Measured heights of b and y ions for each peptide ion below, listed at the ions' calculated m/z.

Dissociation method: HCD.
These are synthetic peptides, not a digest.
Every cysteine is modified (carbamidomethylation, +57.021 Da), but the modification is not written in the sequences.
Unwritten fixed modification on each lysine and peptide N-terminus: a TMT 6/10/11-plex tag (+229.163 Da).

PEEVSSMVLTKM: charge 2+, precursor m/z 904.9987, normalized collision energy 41
456.266(57) b2;
507.316(50) y2;
585.308(100) b3;
608.364(49) y3;
684.377(42) b4;
721.448(36) y4;
771.409(29) b5;
820.516(14) y5;
858.441(54) b6;
951.557(14) y6;
989.481(46) b7;
1038.589(19) y7;
1088.550(39) b8

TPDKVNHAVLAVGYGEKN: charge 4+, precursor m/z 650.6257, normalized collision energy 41
133.061(2) y1;
331.218(6) b1;
417.580(52) b7(3+);
441.259(45) b8(3+);
450.781(13) b4(2+);
474.282(18) b9(3+);
490.319(10) y2;
496.279(1) y12(3+);
500.316(15) b5(2+);
511.977(3) b10(3+);
535.656(1) b11(3+);
557.337(100) b6(2+);
619.361(4) y3;
625.867(21) b7(2+);
661.385(16) b8(2+);
676.383(14) y4;
710.919(9) b9(2+);
767.461(5) b10(2+);
802.980(1) b11(2+);
839.446(4) y5;
896.468(10) y6;
995.536(3) y7;
1066.573(2) y8

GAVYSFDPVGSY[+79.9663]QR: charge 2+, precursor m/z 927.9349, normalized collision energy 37
175.119(18) y1;
287.192(15) b1;
303.178(3) y2;
358.229(45) b2;
457.297(44) b3;
546.207(2) y3;
620.361(21) b4;
633.239(3) y4;
690.261(14) y5;
707.393(15) b5;
854.461(5) b6;
886.382(100) y7;
969.488(58) b7;
1001.409(2) y8;
1066.541(1) b8;
1148.477(1) y9;
1165.609(4) b9;
1222.631(1) b10;
1235.509(3) y10;
1398.573(3) y11;
1497.641(1) y12

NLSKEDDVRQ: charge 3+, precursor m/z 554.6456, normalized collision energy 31
344.213(2) b1;
402.246(57) y3;
451.297(1) b4(2+);
457.297(1) b2;
515.818(3) b5(2+);
517.273(4) y4;
573.332(11) b6(2+);
603.320(2) y8(2+);
630.845(100) b7(2+);
659.862(2) y9(2+);
680.380(3) b8(2+)

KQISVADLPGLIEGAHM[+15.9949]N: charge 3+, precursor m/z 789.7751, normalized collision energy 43
280.096(5) y2;
294.218(4) b1(2+);
358.247(12) b2(2+);
414.789(12) b3(2+);
417.155(6) y3;
458.305(22) b4(2+);
507.839(13) b5(2+);
543.358(9) b6(2+);
545.214(1) y5;
587.428(7) b1;
600.871(100) b7(2+);
657.413(27) b8(2+);
705.940(3) b9(2+);
715.487(5) b2;
734.450(21) b10(2+);
790.992(3) b11(2+);
828.571(3) b3;
915.603(4) b4;
1014.671(3) b5;
1044.615(4) b16(2+);
1085.708(2) b6;
1200.735(13) b7;
1313.819(4) b8

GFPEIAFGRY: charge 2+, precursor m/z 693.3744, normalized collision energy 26
287.192(10) b1;
395.204(5) y3;
434.260(61) b2;
542.272(8) y4;
602.837(69) b9(2+);
613.309(6) y5;
660.355(55) b4;
726.393(52) y6;
773.440(32) b5;
844.477(52) b6;
952.489(100) y8;
991.545(18) b7;
1099.557(18) y9

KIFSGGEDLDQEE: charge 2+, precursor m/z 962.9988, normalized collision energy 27
148.060(4) y1;
277.103(3) y2;
405.162(5) y3;
520.189(3) y4;
524.831(2) b6(2+);
587.428(9) b1;
589.353(10) b7(2+);
633.273(2) y5;
646.866(64) b8(2+);
700.512(7) b2;
703.408(21) b9(2+);
760.922(100) b10(2+);
824.951(49) b11(2+);
847.581(7) b3;
889.472(59) b12(2+);
934.613(5) b4;
991.634(2) b5;
1048.656(2) b6;
1078.417(1) y10;
1177.698(5) b7;
1225.485(1) y11;
1292.725(9) b8;
1405.809(6) b9;
1520.836(6) b10

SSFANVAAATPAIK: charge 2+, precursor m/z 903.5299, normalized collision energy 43
317.202(53) b1;
376.276(100) y1;
404.234(67) b2;
489.360(39) y2;
551.303(55) b3;
560.397(9) y3;
622.340(47) b4;
657.450(68) y4;
736.383(100) b5;
758.497(11) y5;
829.534(5) y6;
835.451(37) b6;
900.572(5) y7;
906.488(32) b7;
971.609(5) y8;
977.525(21) b8;
1048.562(12) b9;
1070.677(1) y9;
1149.610(4) b10